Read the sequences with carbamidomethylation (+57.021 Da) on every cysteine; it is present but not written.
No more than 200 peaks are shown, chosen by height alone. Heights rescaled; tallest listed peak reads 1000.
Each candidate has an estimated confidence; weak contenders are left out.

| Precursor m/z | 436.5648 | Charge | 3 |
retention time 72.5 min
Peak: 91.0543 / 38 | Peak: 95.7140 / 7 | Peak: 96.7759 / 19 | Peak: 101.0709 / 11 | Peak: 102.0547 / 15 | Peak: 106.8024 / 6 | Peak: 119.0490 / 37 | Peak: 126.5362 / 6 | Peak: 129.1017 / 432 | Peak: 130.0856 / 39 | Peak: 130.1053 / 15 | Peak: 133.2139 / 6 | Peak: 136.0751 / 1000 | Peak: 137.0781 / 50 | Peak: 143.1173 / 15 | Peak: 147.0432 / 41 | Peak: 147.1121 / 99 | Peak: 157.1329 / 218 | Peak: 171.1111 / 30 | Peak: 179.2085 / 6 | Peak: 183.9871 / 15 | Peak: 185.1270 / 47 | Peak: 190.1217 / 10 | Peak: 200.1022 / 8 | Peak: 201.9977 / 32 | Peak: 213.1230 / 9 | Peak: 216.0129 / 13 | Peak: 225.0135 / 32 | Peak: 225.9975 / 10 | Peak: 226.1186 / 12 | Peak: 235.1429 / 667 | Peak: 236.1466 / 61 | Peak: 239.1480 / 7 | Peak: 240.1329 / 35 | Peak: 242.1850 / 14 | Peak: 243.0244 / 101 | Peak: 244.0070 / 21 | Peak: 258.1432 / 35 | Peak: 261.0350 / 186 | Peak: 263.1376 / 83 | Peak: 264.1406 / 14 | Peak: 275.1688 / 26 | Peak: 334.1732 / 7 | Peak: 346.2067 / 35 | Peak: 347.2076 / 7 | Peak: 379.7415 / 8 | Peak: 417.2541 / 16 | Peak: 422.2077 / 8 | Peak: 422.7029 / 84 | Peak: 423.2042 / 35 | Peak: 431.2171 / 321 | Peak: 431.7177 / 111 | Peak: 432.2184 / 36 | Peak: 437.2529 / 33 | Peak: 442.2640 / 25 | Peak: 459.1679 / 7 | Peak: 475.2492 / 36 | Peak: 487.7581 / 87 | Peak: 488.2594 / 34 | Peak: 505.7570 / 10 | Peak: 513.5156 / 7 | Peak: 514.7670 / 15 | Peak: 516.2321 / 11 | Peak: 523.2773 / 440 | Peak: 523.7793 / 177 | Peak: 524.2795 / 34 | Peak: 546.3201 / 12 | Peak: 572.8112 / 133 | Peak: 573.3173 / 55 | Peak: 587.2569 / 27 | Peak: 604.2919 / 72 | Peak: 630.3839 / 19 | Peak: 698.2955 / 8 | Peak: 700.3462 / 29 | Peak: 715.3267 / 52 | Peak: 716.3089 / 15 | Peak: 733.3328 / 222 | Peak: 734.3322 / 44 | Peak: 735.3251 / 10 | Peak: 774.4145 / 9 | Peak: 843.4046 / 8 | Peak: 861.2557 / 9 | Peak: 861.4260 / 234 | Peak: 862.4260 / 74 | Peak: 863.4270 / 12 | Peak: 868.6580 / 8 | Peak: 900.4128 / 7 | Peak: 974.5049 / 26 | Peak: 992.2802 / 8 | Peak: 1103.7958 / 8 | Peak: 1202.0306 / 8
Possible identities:
1. YVAIKEEEAQK, 99%
Formula: C58H94N14O20
Calculated mass: 1306.6769 Da
Precursor error: -3.3 ppm
Bonds covered: 10 of 10
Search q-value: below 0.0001
Order taken from the database: none
Annotated peaks: 101.0709: imm(Q) | 102.0547: imm(E) | 129.1017: y1-H2O | 130.0856: y1-NH3 | 130.1053: y1-H2O M+1 | 136.0751: imm(Y) | 137.0781: imm(Y) M+1 | 143.1173: internal-VA-CO | 147.1121: y1 | 157.1329: internal-AI-CO | 171.1111: internal-VA | 185.1270: internal-AI | 200.1022: internal-AQ | 235.1429: a2 | 236.1466: a2 M+1 | 242.1850: internal-IK | 258.1432: y2-NH3 | 263.1376: b2 | 264.1406: b2 M+1 | 275.1688: y2 | 334.1732: b3 | 346.2067: y3 | 347.2076: y3 M+1 | 422.2077: y7-H2O²⁺ | 422.7029: y7-NH3²⁺ | 423.2042: y7-NH3²⁺ M+1 | 431.2171: y7²⁺ | 431.7177: y7²⁺ M+1 | 432.2184: y7²⁺ M+2 | 442.2640: internal-AIKE | 459.1679: internal-EEEA | 475.2492: y4 | 487.7581: y8²⁺ | 488.2594: y8²⁺ M+1 | 514.7670: y9-NH3²⁺ | 523.2773: y9²⁺ | 523.7793: y9²⁺ M+1 | 524.2795: y9²⁺ M+2 | 572.8112: y10²⁺ | 573.3173: y10²⁺ M+1 | 604.2919: y5 | 715.3267: y6-H2O | 716.3089: y6-NH3 | 733.3328: y6 | 734.3322: y6 M+1 | 861.4260: y7 | 862.4260: y7 M+1 | 863.4270: y7 M+2 | 974.5049: y8

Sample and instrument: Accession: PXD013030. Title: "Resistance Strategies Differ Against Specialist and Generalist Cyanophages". The sample: organism: Synechococcus; treatment: cyanophage infection. Cleavage enzyme: trypsin. Instrument = Q Exactive; fragmentation = HCD.